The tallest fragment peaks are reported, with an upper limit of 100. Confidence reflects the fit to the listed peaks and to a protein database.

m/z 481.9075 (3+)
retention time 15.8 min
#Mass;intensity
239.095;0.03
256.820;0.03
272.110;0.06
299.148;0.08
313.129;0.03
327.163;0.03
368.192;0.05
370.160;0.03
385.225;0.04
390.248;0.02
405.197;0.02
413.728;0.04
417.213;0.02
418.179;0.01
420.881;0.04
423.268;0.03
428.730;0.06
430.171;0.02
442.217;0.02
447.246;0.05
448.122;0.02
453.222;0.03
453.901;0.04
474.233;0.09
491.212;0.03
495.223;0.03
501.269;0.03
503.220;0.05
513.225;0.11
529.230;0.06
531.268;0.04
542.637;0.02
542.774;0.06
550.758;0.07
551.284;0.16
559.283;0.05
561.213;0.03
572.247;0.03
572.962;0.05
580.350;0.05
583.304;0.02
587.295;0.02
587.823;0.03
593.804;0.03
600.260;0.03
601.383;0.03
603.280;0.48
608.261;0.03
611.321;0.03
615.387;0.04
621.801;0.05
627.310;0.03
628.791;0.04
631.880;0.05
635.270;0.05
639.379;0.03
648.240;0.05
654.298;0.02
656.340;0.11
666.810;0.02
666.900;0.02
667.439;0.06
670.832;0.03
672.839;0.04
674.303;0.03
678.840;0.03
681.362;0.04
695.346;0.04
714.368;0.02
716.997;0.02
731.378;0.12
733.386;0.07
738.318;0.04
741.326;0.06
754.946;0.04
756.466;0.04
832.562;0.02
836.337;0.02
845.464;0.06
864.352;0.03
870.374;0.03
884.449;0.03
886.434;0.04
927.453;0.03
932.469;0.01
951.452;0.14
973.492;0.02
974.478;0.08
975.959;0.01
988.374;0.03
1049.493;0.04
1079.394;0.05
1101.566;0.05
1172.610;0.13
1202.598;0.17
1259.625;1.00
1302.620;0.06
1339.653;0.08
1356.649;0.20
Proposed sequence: SPSAQELKEQGNR
Confidence in the match: 0.99
Alternative assignments: n/a
Modifications: none
Molecular formula: C58H98N20O23
Share of listed intensity explained: 42%
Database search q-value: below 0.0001
From protein: E3 ubiquitin-protein ligase CHIP (STUB1, Q9UNE7)
Organism: Homo sapiens
Order not shown by the fragments: Q10-R13
Annotation: y4 474.23; y5 603.28; y6 731.38; y8 973.49; y9 1101.57; y9^2 551.28; y10 1172.61; y11 1259.63; y12^2 678.84; b6 600.26; y7-H2O^2 413.73; y9-NH3^2 542.77; y11-NH3^2 621.80; y12-NH3 1339.65; b7-H2O 695.35; int PSAQE 513.23

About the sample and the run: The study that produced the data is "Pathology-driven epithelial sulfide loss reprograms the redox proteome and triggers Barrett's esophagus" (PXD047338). Sample source (organism): Homo sapiens. Recorded for this sample: material: esophageal biopsy. Cleaved with trypsin. The data come from timsTOF Pro 2.